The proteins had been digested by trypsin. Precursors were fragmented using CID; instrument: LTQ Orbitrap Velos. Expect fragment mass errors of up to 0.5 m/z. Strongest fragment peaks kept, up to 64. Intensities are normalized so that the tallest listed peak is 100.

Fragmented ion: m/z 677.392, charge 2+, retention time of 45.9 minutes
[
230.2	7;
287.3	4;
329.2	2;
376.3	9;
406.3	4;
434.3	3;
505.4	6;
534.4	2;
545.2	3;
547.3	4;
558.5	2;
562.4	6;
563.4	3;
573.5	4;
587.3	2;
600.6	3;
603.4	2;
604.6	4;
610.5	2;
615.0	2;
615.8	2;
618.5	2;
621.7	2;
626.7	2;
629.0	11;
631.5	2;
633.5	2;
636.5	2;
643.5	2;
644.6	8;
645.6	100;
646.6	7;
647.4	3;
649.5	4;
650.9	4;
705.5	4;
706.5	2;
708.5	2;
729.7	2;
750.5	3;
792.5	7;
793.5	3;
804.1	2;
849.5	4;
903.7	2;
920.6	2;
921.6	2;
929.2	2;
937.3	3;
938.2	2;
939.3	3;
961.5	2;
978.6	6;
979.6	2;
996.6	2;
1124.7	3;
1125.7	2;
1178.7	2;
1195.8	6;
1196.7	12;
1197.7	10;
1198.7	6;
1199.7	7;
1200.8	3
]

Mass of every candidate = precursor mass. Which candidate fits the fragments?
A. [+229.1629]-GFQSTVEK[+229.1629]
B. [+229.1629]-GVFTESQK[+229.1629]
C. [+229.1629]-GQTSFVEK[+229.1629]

Option A.

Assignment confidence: 99%
Peak annotations: 287.3: b1, 376.3: y1, 406.3: a2, 434.3: b2, 505.4: y2, 562.4: b3, 604.6: y3, 649.5: b4, 705.5: y4, 706.5: y4 isotope, 750.5: b5, 792.5: y5, 793.5: y5 isotope, 849.5: b6, 961.5: b7-NH3, 978.6: b7, 979.6: b7 isotope